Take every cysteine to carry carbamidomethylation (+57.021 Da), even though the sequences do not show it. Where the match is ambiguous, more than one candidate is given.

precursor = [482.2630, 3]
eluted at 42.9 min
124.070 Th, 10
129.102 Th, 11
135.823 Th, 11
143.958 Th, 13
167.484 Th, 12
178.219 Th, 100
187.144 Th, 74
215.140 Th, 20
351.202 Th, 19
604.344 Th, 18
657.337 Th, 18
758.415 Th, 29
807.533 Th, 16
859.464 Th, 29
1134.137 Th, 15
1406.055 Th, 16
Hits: {"TLEK[GG]TGPQLTSR": "90%"}
Formula: C60H105N19O22; Theoretical neutral mass: 1443.7682 Da; Precursor error: -0.7 ppm; Explained intensity: 46%; Bonds covered: 5 of 11; Organism: Homo sapiens; Observed mass: 1443.767 Da; Order not fixed by the main ion series: T1-L2, E3-K4, Q8-R12
Fragment ions:
124.070 Th, 10 n/a
129.102 Th, 11 n/a
135.823 Th, 11 n/a
143.958 Th, 13 n/a
167.484 Th, 12 n/a
178.219 Th, 100 n/a
187.144 Th, 74 a2
215.140 Th, 20 b2
351.202 Th, 19 y6 2+
604.344 Th, 18 y5
657.337 Th, 18 n/a
758.415 Th, 29 y7
807.533 Th, 16 n/a
859.464 Th, 29 y8
1134.137 Th, 15 n/a
1406.055 Th, 16 n/a

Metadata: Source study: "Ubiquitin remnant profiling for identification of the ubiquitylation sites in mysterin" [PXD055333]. Sample organism: Homo sapiens. Conditions of this sample: strain: HEK293T; material: cells; genotype: mysterin RING finger and RZ finger mutant (H4014N/H4509A) overexpression; extract: K-ε-GG ubiquitin remnant peptide enrichment. Digestion protease: trypsin. Acquired on Orbitrap Fusion Lumos with HCD.